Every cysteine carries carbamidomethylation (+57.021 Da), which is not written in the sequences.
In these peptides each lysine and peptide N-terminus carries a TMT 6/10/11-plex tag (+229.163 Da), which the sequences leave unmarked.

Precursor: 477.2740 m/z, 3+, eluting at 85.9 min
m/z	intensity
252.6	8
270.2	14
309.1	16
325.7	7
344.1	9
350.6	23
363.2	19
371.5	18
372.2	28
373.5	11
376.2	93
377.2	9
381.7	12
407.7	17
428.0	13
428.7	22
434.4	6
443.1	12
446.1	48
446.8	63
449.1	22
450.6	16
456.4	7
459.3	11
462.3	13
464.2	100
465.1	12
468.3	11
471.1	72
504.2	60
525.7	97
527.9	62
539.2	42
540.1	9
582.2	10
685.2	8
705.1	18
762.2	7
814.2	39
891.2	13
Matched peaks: y(1) = 376.2, y(2) = 539.2, y(2)++ = 270.2, y(4)++ = 363.2, b(1) = 344.1, b(4) = 705.1, b(5) = 762.2, b(5)++ = 381.7, b(6) = 891.2, b(6)++ = 446.1, b(7)++ = 527.9, y(3)-H2O++ = 325.7, parent-H2O+++ = 471.1, y(1) M+1 = 377.2, y(2) M+1 = 540.1
Ranked matches:
* NFTLGEYK 98%
Mods: only the fixed ones; Elemental formula: C61[13C]8H106N12[15N]2O18; Theoretical neutral mass: 1428.8019 Da; Precursor mass error: -1.2 ppm; Intensity explained: 40%; Bond coverage: 5 of 7; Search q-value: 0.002; Protein match: Pentatricopeptide repeat-containing protein 2, mitochondrial (Ptcd2, Q8R3K3); Organism: Mus musculus

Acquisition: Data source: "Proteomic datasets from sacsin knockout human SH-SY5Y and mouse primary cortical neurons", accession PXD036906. The sample material stems from Mus musculus. The protein sample was treated with trypsin for digestion. Fragmentation method: CID. Expect fragment mass errors of up to 0.5 m/z.